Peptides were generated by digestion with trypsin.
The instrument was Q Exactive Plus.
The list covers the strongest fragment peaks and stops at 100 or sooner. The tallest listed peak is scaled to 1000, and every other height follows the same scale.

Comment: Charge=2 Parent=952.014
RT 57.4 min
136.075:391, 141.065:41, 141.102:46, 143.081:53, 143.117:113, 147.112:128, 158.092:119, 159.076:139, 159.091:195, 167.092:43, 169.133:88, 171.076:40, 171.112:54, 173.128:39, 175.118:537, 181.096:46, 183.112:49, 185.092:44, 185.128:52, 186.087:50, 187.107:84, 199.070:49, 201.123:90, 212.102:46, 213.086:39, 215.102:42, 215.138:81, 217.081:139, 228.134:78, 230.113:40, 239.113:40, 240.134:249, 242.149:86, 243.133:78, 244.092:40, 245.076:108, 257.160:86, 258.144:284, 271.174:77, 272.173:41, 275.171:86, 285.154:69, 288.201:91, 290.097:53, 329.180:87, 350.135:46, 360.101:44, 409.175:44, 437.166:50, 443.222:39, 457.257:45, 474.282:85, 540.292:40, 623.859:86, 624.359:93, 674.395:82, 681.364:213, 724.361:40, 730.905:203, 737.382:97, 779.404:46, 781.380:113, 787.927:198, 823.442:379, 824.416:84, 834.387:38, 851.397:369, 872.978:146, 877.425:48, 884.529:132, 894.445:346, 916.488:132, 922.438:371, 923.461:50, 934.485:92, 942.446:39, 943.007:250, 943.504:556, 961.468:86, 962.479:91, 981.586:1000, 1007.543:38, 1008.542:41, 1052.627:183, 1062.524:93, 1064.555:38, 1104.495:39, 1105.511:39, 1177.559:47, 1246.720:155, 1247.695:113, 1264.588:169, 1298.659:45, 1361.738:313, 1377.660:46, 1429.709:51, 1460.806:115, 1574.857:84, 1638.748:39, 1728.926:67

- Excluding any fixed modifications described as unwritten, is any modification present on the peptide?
  Yes, it is modified: carbamidomethylation on H8.

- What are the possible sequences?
  ASVANVDH(cam)APPLSIWLR [probable]

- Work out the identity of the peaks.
  * 141.065 = b2-H2O
* 143.117 = int(VA-CO)
* 158.092 = y1-NH3
* 159.076 = b2
* 159.091 = imm W
* 171.112 = int(VA)
* 173.128 = int(LS-CO)
* 175.118 = y1
* 183.112 = int(LS-H2O)
* 186.087 = int(AN)
* 187.107 = int(SV)
* 201.123 = int(LS)
* 215.102 = int(VD)
* 240.134 = b3-H2O
* 258.144 = b3
* 271.174 = y2-NH3
* 285.154 = int(VAN)
* 288.201 = y2
* 329.180 = b4
* 443.222 = b5
* 457.257 = y3-NH3
* 474.282 = y3
* 623.859 = y10^2
* 624.359 = y10^2 iso1
* 674.395 = y5
* 681.364 = y11^2
* 730.905 = y12^2
* 779.404 = y13-NH3^2
* 787.927 = y13^2
* 823.442 = y14^2
* 834.387 = b8-NH3
* 851.397 = b8
* 872.978 = y15^2
* 884.529 = y7
* 894.445 = a9
* 916.488 = y16^2
* 922.438 = b9
* 943.007 = precursor-H2O^2
* 943.504 = precursor-NH3^2
* 981.586 = y8
* 1052.627 = y9
* 1246.720 = y10
* 1298.659 = b13-H2O
* 1361.738 = y11
* 1460.806 = y12
* 1574.857 = y13
* 1728.926 = b16

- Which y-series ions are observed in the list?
  y1, y2, y3, y5, y7, y8, y9, y10, y11, y12, y13, y14, y15 and y16.

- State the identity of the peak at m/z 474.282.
  The ion at m/z 474.282 is y3, corresponding to the last 3 residues (WLR), charge 1+.

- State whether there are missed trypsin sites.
  There are none.